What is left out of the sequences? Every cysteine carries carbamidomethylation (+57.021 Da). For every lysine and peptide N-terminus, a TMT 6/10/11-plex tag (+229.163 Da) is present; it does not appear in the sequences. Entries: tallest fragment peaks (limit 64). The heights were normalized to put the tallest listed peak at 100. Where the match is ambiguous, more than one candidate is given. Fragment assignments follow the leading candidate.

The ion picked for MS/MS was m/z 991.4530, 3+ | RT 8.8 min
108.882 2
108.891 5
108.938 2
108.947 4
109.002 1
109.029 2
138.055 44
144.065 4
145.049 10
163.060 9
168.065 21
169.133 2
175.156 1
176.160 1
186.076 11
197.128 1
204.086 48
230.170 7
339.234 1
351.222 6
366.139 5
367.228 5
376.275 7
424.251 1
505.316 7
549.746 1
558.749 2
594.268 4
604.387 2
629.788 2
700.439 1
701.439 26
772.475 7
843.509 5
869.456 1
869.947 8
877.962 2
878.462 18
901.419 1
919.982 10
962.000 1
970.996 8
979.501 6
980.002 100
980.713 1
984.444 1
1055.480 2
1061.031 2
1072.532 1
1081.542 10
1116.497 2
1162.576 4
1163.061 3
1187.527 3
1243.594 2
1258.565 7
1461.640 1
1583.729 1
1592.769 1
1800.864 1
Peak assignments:
y1: 376.28
y2: 505.32
y3: 604.39
y4: 701.44
y4 2+: 351.22
y5: 772.48
y6: 843.51
b1: 367.23
b2: 424.25
b7: 984.44
b8: 1055.48
a1: 339.23
ox HexNAc fragment: 138.06
ox HexNAc fragment: 144.07
ox HexNAc-2H2O: 168.07
ox HexNAc-H2O: 186.08
ox HexNAc: 204.09
ox HexHexNAc: 366.14
Y0 2+: 878.46
Y1 2+: 980.00
Y2 2+: 1081.54
Y3 2+: 1162.58
Y4 2+: 1243.59
PV-CO internal: 169.13
PV internal: 197.13
intact tag: 230.17
Peptide matches:
- HGN(HexNAc2Hex5)CSQAAPVEK (confidence 0.90)
Mods: an N-glycan of composition HexNAc2Hex5 on N3
Chemical formula: C114[13C]8H200N22[15N]2O58S
Precursor error: +0.1 ppm
Protein match: Dipeptidyl peptidase 1 (CTSC, A0A8V0XNR7)
Residues: 48-59
Protein's organism: Gallus gallus

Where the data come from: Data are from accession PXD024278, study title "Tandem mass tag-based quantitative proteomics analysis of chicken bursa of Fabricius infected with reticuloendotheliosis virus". The origin of the sample is Gallus gallus. Bursa ground in liquid nitrogen, TCA/acetone precipitation, SDS lysis, trypsin digestion, TMT labelling and pooling, high-pH reversed-phase fractionation into 6 fractions; nanoLC (EASY-nLC 1000) Q Exactive Plus DDA. Sample details: strain: specific-pathogen-free chicken; material: bursa of Fabricius; fraction: 8. For digestion, trypsin was used. Measured on Q Exactive Plus (HCD).